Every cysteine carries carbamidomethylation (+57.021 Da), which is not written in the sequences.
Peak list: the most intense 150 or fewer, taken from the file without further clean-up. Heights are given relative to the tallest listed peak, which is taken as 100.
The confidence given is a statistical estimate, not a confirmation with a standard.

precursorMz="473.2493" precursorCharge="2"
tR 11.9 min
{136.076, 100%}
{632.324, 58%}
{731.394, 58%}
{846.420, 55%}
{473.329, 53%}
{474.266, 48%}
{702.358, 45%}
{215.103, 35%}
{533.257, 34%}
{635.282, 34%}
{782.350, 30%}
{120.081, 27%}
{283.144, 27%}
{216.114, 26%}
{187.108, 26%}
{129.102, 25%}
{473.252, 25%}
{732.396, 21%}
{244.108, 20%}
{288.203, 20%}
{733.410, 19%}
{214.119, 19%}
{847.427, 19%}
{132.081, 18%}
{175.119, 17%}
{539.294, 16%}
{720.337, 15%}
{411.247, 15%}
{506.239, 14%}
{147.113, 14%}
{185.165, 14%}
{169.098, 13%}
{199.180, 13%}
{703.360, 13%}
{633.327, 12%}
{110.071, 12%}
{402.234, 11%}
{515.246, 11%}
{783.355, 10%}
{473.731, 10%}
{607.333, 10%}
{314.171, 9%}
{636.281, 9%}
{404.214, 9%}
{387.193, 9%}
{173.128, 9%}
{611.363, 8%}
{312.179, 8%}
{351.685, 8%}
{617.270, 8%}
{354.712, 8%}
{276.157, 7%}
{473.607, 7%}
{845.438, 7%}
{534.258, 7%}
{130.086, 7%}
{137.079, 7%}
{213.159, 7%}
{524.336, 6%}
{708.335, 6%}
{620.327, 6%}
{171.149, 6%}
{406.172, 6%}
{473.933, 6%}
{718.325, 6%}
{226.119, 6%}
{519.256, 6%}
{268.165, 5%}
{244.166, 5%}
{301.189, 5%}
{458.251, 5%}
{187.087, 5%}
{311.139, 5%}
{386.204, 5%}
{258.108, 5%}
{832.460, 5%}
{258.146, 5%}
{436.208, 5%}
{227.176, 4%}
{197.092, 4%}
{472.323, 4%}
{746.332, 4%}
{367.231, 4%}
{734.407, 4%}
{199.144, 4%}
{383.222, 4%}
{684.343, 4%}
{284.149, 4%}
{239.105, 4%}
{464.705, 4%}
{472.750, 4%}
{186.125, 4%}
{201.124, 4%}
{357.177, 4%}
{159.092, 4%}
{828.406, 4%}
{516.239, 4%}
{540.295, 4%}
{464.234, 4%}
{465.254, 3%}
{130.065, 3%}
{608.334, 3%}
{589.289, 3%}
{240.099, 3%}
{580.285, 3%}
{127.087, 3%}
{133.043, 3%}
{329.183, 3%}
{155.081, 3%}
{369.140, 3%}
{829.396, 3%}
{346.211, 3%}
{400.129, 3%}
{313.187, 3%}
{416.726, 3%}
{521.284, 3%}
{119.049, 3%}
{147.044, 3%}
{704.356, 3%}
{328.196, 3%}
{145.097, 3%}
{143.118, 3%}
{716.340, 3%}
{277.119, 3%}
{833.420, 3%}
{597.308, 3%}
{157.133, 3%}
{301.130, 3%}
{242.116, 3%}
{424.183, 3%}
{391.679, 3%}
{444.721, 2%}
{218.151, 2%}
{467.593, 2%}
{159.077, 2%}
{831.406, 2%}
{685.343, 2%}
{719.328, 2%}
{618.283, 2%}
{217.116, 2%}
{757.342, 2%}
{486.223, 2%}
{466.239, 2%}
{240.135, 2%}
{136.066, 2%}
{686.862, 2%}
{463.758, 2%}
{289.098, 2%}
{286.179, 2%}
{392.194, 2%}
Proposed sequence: VN(deam)VVEQEK
Conf.: 99%
Modifications: deamidation on N2; Elemental formula: C40H68N10O16; Calculated mass: 944.4815 Da; Explained intensity: 31%; Cleavages seen: 7 of 7; Measured neutral mass: 944.484 Da
Annotated peaks: 147.11 is y1, 276.16 is y2, 404.21 is y3, 533.26 is y4, 632.32 is y5, 731.39 is y6, 846.42 is y7, 215.10 is b2, 314.17 is b3, 129.10 is y1-H2O, 130.09 is y1-NH3, 258.15 is y2-H2O, 386.20 is y3-H2O, 515.25 is y4-H2O, 828.41 is y7-H2O, 829.40 is y7-NH3, 197.09 is b2-H2O, 782.35 is b7-NH3, 187.11 is a2, 286.18 is a3, 357.18 is int(VEQ), 486.22 is int(VEQE), 534.26 is y4 iso1, 633.33 is y5 iso1, 732.40 is y6 iso1, 783.36 is b7-NH3 iso1, 847.43 is y7 iso1

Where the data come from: This sample is of Mus musculus origin. Conditions of this sample: material: primary myoblasts; genotype: floxed control (Tnf flox); time: 2 days differentiation; extract: cytoplasmic protein fraction. Protease for the digest: trypsin. The spectra come from Orbitrap Exploris 480, and fragmentation was by HCD.